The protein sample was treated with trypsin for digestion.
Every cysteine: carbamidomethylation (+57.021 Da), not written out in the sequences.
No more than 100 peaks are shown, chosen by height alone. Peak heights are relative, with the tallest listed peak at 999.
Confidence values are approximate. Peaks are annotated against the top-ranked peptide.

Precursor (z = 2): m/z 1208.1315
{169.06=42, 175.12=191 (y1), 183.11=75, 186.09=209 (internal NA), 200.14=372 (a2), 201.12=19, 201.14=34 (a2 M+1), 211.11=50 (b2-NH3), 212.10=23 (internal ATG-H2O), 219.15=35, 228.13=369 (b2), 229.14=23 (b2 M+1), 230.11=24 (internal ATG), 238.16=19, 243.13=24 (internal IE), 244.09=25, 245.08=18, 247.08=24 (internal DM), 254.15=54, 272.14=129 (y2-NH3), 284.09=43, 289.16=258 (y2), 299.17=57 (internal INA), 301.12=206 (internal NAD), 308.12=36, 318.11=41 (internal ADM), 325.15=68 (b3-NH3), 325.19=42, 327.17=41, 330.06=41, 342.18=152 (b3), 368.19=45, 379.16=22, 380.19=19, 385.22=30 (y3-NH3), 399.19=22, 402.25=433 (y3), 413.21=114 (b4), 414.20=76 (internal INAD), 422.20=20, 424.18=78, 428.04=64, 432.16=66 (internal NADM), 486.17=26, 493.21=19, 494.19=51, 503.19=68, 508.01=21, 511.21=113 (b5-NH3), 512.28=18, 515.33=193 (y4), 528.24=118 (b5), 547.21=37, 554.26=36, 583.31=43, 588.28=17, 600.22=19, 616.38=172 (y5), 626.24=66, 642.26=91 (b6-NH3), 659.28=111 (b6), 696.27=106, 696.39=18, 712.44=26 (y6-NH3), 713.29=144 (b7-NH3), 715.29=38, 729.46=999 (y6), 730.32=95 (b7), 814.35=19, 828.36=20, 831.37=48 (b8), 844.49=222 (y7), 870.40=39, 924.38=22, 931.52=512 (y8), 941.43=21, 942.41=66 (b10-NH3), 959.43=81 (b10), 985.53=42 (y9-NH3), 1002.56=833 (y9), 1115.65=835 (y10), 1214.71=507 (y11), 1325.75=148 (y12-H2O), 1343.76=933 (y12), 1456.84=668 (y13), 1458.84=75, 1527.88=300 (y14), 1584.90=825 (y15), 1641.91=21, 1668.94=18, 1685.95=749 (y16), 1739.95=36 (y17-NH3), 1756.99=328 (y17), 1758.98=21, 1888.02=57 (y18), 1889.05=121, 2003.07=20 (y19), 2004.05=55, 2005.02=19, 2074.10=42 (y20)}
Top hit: NINADMATGAIEVLASDLTIINR, confident, 99%
Modified residues: none
Molecular formula: C102H175N29O36S
Calculated mass: 2414.2475 Da
Cleavages seen: 21 of 22
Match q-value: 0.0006
Neutral mass: 2414.248 Da
Residues the ladder does not order: N1-I2